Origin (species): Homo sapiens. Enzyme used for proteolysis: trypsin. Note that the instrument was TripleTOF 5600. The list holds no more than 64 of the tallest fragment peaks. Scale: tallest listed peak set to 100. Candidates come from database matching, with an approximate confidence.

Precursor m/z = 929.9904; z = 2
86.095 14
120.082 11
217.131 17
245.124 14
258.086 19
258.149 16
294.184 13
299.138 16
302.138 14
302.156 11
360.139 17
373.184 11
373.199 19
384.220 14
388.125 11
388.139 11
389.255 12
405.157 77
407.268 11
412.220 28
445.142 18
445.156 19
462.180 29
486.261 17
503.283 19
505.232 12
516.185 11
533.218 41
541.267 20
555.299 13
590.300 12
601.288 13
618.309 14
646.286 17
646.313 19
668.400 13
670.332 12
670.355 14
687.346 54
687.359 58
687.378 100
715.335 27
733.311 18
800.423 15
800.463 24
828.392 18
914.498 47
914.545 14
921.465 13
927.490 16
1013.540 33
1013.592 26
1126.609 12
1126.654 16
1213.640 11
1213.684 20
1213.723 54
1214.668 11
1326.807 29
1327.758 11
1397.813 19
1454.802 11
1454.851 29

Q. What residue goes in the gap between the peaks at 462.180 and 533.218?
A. Taking the difference yields 71.038, in agreement with alanine (A), residue mass 71.037.

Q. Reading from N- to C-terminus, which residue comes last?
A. K (lysine).

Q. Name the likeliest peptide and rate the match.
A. C(+57.02)PFGALSIVNLPSNLEK
Match probability: 99%
Not ruled out: nothing close

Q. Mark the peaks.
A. L/I immonium at 86.095; F immonium at 120.082; b2+ at 258.086; y2-H2O+ at 258.149; b3+ at 405.157; int NLPS at 412.220; b4+ at 462.180; y4-NH3+ at 486.261; y4+ at 503.283; b5+ at 533.218; a6+ at 618.309; b6+ at 646.313; y6-NH3+ at 670.332; y6+ at 687.359; b7-H2O+ at 715.335; y7+ at 800.463; b8-H2O+ at 828.392; y8+ at 914.498; precursor-NH3++ at 921.465; b9-H2O+ at 927.490; y10+ at 1126.654; y11+ at 1213.684; y13+ at 1397.813; y14+ at 1454.802